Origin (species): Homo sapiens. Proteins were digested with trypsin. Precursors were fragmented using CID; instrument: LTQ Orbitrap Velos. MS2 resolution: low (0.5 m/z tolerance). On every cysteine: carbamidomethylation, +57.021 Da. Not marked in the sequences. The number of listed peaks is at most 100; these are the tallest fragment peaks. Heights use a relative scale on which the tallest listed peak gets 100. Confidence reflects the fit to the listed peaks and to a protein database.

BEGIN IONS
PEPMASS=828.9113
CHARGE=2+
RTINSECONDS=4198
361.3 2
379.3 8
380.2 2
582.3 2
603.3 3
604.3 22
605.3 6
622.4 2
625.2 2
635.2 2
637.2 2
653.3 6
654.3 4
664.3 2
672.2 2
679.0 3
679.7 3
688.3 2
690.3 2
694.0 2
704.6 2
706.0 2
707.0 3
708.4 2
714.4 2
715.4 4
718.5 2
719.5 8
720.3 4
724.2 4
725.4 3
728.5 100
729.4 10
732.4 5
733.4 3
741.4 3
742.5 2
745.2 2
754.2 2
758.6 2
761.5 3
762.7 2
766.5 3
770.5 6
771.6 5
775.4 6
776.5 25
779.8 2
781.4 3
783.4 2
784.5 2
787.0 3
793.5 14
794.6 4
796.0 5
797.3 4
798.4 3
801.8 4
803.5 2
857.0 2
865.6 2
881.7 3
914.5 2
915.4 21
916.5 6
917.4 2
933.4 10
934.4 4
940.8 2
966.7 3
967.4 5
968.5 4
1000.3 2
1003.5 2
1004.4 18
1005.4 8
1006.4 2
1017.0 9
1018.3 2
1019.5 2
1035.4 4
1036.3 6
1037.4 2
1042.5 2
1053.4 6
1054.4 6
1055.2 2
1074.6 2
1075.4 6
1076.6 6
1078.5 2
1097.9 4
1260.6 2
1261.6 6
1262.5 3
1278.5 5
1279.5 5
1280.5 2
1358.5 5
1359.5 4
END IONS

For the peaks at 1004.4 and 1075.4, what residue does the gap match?
The residue mass of alanine (A) is 71.0, which matches the gap of 71.0.

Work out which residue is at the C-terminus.
Arginine [R].

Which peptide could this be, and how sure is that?
GGSPPWAANSQPQPPR[Label:13C(6)15N(4)]
Posterior probability: 99%
Other candidates: n/a

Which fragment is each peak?
ion	m/z
y3-H2O	361.3
y3	379.3
y3+i	380.2
y5	604.3
y5+i	605.3
a7	625.2
b7-H2O	635.2
b7	653.3
y6-NH3	715.4
b8	724.2
b8+i	725.4
y13^2	728.5
y6	732.4
y6+i	733.4
y8-H2O	915.4
y8	933.4
y8+i	934.4
y9	1004.4
y9+i	1005.4
b11-H2O	1035.4
b11-NH3	1036.3
b11-NH3+i	1037.4
b11	1053.4
y10	1075.4
b13	1278.5
b13+i	1279.5

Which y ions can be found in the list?
y3, y5, y6, y8, y9, y10 and y13.

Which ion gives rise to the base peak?
That's y13^2 at m/z 728.5, in other words the last 13 residues (PPWAANSQPQPPR), charge 2+.